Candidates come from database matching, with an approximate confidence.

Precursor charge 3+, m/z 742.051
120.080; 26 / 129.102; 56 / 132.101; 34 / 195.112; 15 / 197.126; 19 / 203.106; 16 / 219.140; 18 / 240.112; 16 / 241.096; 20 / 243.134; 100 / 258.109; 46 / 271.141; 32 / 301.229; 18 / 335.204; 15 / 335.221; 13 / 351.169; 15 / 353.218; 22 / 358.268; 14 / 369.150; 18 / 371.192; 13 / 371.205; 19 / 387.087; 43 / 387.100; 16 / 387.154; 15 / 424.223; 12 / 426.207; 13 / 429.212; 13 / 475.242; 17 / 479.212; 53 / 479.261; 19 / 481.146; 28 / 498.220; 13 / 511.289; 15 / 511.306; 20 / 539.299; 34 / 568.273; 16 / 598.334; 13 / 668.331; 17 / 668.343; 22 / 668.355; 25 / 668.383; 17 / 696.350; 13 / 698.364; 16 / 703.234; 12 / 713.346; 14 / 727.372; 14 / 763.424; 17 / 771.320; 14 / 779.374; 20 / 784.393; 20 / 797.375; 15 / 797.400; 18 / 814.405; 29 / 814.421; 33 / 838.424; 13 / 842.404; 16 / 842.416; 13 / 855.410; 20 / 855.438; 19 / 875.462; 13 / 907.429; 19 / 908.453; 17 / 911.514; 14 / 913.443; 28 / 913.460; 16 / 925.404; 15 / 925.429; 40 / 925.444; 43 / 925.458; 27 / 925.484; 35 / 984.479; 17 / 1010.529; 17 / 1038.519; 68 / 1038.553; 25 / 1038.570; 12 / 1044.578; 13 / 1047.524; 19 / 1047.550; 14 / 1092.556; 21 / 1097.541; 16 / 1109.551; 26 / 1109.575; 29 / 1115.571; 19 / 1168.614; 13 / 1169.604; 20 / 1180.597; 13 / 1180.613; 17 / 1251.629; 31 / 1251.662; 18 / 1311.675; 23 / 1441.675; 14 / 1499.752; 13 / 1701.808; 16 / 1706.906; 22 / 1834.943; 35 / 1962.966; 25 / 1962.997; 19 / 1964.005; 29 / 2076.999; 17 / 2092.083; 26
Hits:
1) [Gln->pyro-Glu]-QKLWEEQLAAAKAQQEQEL - 0.99
PTMs: cyclisation to pyroglutamate on the N-terminus; Theoretical neutral mass: 2223.1172 Da; Share of listed intensity explained: 30%; Bonds covered: 12 of 18; Source protein: Glucosidase 2 subunit beta (PRKCSH, P14314); Species: Homo sapiens; Observed mass: 2223.131 Da
Ions assigned:
  132.10 y1 +L
  1115.57 y10
  353.22 b3 +[Gln->pyro-Glu]-QKL
  539.30 b4 +W
  668.34 b5 +E
  797.38 b6 +E
  925.44 b7 +Q
  1038.52 b8 +L
  1109.55 b9 +A
  1180.60 b10 +A
  1251.63 b11 +A
  1706.91 b15
  1964.01 b17 +EQ
  243.13 y2-18
  371.19 y3-18
  1097.54 y10-18
  1168.61 y11-18
  984.48 y17-17^2+
  335.20 b3-18
  779.37 b6-18
  907.43 b7-18
  1092.56 b9-17
  511.31 a4
  1010.53 a8
  429.21 internal LWE

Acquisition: The sample was taken from Homo sapiens. Sample conditions: run type: fraction series; strain: IHW09090; material: HLA-homozygous B lymphoblastoid cells; medium: RPMI with 15% fetal bovine serum and sodium pyruvate; extract: HLA-DQ-bound peptides (SPVL3 antibody affinity eluate); fraction: RP-HPLC fraction 24. Prep note: protease digestion skipped. Which instrument? TripleTOF 5600.